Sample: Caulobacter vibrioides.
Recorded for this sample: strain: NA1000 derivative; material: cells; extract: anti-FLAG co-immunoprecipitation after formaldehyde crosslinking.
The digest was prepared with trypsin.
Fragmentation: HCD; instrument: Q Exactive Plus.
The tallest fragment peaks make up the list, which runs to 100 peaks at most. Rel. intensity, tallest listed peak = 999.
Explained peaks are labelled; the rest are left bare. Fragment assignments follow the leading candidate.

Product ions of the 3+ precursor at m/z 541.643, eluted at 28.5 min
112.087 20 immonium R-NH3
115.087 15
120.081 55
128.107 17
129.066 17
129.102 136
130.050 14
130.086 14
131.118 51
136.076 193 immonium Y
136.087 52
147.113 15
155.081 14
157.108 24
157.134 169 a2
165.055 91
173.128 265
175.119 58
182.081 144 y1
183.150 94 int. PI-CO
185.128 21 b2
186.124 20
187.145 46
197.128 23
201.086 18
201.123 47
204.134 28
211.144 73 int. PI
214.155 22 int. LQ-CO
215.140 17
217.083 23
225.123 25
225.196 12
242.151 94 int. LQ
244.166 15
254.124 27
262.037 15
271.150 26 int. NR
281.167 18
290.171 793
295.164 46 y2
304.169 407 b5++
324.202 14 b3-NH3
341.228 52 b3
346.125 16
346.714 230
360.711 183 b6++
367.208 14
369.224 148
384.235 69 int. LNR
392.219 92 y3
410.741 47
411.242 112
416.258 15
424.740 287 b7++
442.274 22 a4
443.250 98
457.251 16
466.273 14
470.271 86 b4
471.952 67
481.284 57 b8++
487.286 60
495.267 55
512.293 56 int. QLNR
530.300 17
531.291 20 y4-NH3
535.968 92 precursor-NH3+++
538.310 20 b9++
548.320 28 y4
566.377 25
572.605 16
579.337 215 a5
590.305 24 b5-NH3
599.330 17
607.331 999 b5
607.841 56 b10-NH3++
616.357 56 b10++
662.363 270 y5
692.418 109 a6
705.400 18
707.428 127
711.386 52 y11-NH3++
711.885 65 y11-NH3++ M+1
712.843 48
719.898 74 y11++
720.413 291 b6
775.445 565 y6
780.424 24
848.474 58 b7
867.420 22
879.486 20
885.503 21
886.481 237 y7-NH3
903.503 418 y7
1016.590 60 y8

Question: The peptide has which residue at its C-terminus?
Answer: Tyrosine [Y].

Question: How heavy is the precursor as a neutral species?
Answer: Subtract 1.00728 from the m/z and multiply the result by 3: 1621.907 Da.

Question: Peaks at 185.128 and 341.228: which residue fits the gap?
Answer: The peaks are 156.100 apart, matching arginine (R) with residue mass 156.101.

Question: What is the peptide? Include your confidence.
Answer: AIREHLQLNRPIY (confidence 99%)